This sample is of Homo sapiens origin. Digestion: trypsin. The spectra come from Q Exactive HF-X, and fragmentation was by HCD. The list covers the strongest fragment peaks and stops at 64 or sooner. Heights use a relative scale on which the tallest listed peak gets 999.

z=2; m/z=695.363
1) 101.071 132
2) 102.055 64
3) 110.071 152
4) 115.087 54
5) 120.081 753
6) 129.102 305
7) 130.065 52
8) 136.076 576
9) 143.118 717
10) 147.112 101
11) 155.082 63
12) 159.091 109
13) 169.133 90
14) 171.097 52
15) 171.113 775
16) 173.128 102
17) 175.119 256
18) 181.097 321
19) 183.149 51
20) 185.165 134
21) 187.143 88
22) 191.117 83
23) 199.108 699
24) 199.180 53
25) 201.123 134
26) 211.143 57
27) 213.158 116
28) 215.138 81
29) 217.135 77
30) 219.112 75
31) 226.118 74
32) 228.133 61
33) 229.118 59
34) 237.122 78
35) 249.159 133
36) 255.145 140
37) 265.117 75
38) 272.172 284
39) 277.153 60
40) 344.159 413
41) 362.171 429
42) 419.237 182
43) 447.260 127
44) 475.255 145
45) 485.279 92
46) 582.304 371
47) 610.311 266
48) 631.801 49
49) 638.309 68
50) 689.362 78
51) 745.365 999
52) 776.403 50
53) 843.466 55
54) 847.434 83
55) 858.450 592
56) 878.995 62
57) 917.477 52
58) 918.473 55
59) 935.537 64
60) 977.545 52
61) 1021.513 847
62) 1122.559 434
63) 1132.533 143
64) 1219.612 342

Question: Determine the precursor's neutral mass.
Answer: The m/z less the proton mass (1.00728), all multiplied by 2, is 1388.711 Da.

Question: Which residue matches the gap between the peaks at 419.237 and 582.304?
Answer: The match is tyrosine (Y): gap 163.067, residue mass 163.063.

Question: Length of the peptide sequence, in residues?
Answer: 11 residues in total.

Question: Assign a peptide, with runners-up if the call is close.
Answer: {"GIPTYIYYFPR": 0.99}

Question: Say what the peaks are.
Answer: {"120.081": "immonium F", "136.076": "immonium Y", "143.118": "a2", "171.113": "b2", "175.119": "y1", "181.097": "internal-PT-H2O", "183.149": "internal-IP-CO", "199.108": "internal-PT", "211.143": "internal-IP", "237.122": "internal-TY-CO", "249.159": "internal-YI-CO", "255.145": "y2-NH3", "265.117": "internal-TY", "272.172": "y2", "277.153": "internal-YI", "344.159": "internal-PTY-H2O", "362.171": "internal-PTY", "419.237": "y3", "475.255": "internal-IPTY", "582.304": "y4", "610.311": "y9 2+", "745.365": "y5", "858.450": "y6", "1021.513": "y7", "1122.559": "y8", "1219.612": "y9"}

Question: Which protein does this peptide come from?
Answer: Chromodomain-helicase-DNA-binding protein 1-like (CHD1L, Q86WJ1), residues 867 to 877.

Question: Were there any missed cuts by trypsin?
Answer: There are none.

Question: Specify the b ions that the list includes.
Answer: b2.

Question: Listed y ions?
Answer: y1, y2, y3, y4, y5, y6, y7, y8 and y9.